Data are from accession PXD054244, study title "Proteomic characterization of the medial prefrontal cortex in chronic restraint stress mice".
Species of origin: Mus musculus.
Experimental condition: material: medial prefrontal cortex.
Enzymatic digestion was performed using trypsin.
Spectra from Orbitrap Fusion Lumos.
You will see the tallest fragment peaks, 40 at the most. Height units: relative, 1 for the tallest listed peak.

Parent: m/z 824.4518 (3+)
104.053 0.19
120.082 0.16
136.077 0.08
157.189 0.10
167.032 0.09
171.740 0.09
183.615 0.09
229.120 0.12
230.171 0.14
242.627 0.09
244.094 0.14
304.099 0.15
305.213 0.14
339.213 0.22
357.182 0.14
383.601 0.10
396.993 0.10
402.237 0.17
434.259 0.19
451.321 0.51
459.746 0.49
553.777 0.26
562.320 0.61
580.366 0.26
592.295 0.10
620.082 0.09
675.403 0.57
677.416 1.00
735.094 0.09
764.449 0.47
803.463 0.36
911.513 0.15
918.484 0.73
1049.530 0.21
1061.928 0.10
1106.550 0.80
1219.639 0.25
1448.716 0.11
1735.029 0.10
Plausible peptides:
1. [TMTpro]-EQLQDMGLIDLFSPEK[TMTpro] (confidence 99%)
Mods: a TMTpro tag on the N-terminus and a TMTpro tag on K16
Calculated monoisotopic mass: 2470.3275 Da
Error: +2.5 ppm
Intensity explained: 74%
Source protein: Antithrombin-III (Serpinc1, P32261)
Position in protein: 366-381
Organism: Mus musculus
Measured neutral mass: 2470.334 Da
Order not fixed by the main ion series: I9-L11
Interpreted peaks: y_1 = 451.321, y_2 = 580.366, y_3 = 677.416, y_3(2+) = 339.213, y_4 = 764.449, y_5 = 911.513, b_1 = 434.259, b_2 = 562.320, b_3 = 675.403, b_4 = 803.463, b_5 = 918.484, b_6 = 1049.530, b_7 = 1106.550, b_8 = 1219.639, internal-ID = 229.120, internal-QD = 244.094, internal-DMG = 304.099, imm M = 104.053, imm F = 120.082, intact tag = 305.213